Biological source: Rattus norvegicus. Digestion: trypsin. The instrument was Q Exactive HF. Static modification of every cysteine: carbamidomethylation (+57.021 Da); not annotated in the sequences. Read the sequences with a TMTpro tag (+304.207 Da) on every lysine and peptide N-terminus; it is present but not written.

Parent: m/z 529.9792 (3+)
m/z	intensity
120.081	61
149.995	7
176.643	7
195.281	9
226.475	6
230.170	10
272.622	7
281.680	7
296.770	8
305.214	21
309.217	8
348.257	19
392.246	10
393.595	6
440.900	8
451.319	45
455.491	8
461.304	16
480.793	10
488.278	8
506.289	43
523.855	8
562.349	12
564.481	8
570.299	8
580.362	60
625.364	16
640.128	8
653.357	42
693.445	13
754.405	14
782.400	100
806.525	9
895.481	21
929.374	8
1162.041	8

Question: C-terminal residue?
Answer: Lysine, K.

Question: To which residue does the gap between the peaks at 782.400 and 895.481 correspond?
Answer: The observed gap, 113.081, agrees with the residue mass of leucine or isoleucine (L/I), 113.084.

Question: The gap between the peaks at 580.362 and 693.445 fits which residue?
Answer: Gap 113.083: leucine or isoleucine (L/I), residue mass 113.084.

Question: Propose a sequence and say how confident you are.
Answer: SNFELLEK
Confidence: near certain

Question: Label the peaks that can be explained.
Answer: 120.081 -> immonium F | 281.680 -> y2-18(2+) | 305.214 -> cleaved tag | 392.246 -> b1 | 451.319 -> y1 | 488.278 -> b2-18 | 506.289 -> b2 | 562.349 -> y2-18 | 580.362 -> y2 | 625.364 -> a3 | 653.357 -> b3 | 693.445 -> y3 | 754.405 -> a4 | 782.400 -> b4 | 806.525 -> y4 | 895.481 -> b5